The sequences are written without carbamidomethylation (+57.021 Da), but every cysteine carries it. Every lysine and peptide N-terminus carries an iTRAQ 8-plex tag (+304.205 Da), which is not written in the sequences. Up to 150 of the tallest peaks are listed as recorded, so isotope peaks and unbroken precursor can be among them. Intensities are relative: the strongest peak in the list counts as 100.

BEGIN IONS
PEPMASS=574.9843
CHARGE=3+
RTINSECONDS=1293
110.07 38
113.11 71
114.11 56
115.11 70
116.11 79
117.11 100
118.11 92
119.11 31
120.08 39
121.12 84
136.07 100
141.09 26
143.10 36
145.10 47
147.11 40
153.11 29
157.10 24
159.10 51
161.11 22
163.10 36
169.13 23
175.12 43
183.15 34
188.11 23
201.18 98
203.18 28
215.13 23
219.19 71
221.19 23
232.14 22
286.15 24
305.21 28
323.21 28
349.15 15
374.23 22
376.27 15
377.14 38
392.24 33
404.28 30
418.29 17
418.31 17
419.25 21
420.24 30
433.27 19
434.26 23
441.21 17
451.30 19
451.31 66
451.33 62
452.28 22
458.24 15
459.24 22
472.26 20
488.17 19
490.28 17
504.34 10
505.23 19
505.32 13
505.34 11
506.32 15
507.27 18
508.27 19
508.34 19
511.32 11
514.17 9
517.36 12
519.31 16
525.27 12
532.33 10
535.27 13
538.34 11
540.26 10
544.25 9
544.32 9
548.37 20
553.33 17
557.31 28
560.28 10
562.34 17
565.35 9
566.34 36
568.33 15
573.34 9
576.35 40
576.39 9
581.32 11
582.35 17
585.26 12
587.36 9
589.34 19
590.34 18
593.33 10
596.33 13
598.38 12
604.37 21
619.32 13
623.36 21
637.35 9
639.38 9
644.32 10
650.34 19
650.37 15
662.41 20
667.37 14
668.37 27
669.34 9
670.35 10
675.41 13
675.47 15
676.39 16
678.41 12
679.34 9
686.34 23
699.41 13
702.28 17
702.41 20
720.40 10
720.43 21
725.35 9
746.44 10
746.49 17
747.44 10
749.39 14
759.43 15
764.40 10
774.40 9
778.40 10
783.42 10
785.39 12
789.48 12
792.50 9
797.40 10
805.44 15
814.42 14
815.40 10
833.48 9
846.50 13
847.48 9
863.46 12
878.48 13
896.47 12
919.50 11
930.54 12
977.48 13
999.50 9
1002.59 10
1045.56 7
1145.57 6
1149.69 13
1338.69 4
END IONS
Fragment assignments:
| m/z | ion |
|---|---|
| 113.11 | reporter ion |
| 114.11 | reporter ion |
| 115.11 | reporter ion |
| 116.11 | reporter ion |
| 117.11 | reporter ion |
| 118.11 | reporter ion |
| 119.11 | reporter ion |
| 121.12 | reporter ion |
| 136.07 | immonium Y |
| 175.12 | y1 |
| 232.14 | y2 |
| 392.24 | b1 |
| 441.21 | y4-NH3 |
| 458.24 | y4 |
| 505.34 | b2 |
| 548.37 | a3 |
| 557.31 | y5 |
| 669.34 | y6-NH3 |
| 686.34 | y6 |
| 746.49 | b5 |
| 797.40 | y7-NH3 |
| 814.42 | y7 |
| 977.48 | y8 |
Best match: SLAVAYQEVPEGR (90%)
PTMs: only the fixed ones
Formula: C69[13C]7H123N20[15N]O24
Monoisotopic mass: 1721.9255 Da
Matched intensity: 28%
Observed mass: 1721.931 Da

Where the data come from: Source species: Arachis hypogaea. Conditions of this sample: run type: fraction series; material: shell; extract: high-pH reversed-phase peptide fraction; itraq channels: mixed treatment conditions. Protease for the digest: trypsin. Tandem mass spectra were obtained on TripleTOF 5600.